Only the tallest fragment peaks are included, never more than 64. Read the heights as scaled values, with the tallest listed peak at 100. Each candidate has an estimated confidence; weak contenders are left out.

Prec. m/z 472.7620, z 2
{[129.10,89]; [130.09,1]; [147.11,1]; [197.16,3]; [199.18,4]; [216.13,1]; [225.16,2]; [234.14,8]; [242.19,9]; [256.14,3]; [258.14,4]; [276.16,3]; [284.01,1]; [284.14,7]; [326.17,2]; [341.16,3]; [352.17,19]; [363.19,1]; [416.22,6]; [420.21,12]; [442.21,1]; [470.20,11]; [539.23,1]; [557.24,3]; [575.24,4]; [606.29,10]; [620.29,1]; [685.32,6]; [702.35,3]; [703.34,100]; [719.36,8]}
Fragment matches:
129.10	y1-18
130.09	y1-17
147.11	y1
216.13	y2-18
225.16	b2-17
234.14	y2
242.19	b2
256.14	int PW-28
284.14	int PW
341.16	int PWG
352.17	y6^2
363.19	y3
416.22	y7^2
420.21	y4
470.20	int PWGQ[+0.9840]
557.24	int PWGQ[+0.9840]S
606.29	y5
685.32	y6-18
703.34	y6
Candidates:
  LKPWGQ[+0.9840]SK (99%)
PTMs: deamidation on Q6 | Molecular formula: C44H69N11O12 | Bond coverage: 7 of 7 | Protein match: Nucleolar and spindle-associated protein 1 (NUSAP1, Q9BXS6) | Position in protein: 377-384 | Organism: Homo sapiens

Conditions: Species sampled: Homo sapiens. Proteolysis: trypsin. Fragment ions were generated by HCD.